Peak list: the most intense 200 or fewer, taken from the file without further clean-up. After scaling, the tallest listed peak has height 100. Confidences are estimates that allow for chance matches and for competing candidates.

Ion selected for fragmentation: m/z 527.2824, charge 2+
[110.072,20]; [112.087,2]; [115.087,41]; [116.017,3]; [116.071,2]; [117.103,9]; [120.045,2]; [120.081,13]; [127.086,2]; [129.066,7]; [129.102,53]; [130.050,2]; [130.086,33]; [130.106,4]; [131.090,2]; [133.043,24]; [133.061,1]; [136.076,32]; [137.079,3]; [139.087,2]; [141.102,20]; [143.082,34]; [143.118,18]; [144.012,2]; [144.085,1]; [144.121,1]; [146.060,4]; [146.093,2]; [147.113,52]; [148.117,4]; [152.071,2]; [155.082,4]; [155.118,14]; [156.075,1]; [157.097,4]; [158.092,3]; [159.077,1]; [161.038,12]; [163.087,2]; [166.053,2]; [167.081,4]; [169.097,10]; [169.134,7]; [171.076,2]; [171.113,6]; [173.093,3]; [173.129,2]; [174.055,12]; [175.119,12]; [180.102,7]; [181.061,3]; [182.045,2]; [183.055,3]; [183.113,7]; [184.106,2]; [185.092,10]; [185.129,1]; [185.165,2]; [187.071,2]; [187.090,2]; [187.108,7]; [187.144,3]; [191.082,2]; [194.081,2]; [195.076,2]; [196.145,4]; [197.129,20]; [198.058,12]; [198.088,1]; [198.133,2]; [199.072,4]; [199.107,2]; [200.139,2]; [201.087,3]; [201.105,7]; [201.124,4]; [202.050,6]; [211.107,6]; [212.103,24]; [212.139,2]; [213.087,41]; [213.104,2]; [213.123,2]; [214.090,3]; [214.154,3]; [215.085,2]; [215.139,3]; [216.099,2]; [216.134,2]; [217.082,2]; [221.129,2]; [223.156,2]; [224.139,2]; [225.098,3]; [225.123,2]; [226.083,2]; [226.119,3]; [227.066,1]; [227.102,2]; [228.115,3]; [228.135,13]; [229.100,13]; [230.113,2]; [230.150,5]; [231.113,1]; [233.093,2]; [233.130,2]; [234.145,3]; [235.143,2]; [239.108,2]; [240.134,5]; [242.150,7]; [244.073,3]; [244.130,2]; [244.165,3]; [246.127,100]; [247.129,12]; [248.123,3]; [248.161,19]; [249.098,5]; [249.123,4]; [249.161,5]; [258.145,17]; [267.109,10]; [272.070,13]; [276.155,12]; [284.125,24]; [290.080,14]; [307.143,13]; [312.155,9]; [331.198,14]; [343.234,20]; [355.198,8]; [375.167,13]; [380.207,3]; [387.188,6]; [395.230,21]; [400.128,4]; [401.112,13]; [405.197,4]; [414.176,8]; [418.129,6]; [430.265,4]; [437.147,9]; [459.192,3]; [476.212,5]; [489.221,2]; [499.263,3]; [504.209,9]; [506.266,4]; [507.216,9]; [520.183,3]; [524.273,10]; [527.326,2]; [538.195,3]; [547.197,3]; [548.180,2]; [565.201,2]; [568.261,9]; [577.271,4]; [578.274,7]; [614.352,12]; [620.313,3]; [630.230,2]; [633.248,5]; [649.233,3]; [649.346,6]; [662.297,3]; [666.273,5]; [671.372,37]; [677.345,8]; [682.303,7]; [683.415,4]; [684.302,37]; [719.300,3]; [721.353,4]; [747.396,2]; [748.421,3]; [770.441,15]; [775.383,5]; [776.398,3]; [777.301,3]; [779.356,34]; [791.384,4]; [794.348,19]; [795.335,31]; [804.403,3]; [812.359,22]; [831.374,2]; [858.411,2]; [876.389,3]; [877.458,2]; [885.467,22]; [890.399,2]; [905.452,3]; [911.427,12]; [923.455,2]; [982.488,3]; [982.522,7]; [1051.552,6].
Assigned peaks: 147.113 -> y1 | 343.234 -> y3 | 430.265 -> y4 | 614.352 -> y6 | 671.372 -> y7 | 770.441 -> y8 | 885.467 -> y9 | 982.522 -> y10 | 169.097 -> b2 | 284.125 -> b3 | 129.102 -> y1-H2O | 130.086 -> y1-NH3 | 141.102 -> a2 | 130.106 -> y1-H2O isotope | 131.090 -> y1-NH3 isotope | 148.117 -> y1 isotope
Peptide call: APDVGPSSPVK (99%)
Precursor error: +0.0 ppm; Explained intensity: 20%; Residues the ladder does not order: P6-S7, P9-V10

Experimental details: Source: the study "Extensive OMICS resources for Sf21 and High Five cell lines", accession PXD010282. Species listed for the study: Spodoptera frugiperda and Trichoplusia ni. Digest: trypsin. Fragment peaks have been charge-reduced to 1+ wherever their charge could be determined.